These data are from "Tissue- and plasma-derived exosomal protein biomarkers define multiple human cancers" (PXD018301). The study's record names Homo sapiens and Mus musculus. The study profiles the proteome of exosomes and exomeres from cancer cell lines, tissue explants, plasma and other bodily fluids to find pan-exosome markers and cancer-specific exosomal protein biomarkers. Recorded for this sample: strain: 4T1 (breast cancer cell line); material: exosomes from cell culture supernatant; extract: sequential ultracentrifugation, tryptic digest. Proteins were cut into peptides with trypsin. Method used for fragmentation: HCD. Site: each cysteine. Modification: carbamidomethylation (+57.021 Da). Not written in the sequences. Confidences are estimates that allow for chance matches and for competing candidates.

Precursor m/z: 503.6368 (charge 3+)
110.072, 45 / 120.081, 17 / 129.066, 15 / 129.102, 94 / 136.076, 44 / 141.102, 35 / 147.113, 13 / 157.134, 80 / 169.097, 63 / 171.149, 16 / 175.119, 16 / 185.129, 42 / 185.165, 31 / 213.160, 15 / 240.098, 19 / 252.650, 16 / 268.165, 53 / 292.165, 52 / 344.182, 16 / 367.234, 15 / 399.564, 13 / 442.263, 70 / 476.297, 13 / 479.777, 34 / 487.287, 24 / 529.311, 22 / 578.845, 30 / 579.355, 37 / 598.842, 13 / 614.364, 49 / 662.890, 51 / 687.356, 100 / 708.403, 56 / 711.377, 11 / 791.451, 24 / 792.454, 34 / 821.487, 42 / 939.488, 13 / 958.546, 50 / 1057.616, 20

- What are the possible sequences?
  IAPAVVHIELYRK
Assignment confidence: 99%
Other possibilities: none

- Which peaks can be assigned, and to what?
  129.102 y1-H2O | 157.134 a2 | 442.263 y11+++ | 169.097 internal AP | 708.403 y5 | 268.165 internal PAV | 662.890 y11++ | 958.546 y7 | 614.364 y10++ | 110.072 H immonium | 136.076 Y immonium | 185.129 b2 | 821.487 y6 | 579.355 y4 | 141.102 internal AP-CO | 479.777 y7++ | 578.845 y9++ | 529.311 y8++ | 1057.616 y8 | 367.234 internal PAVV | 147.113 y1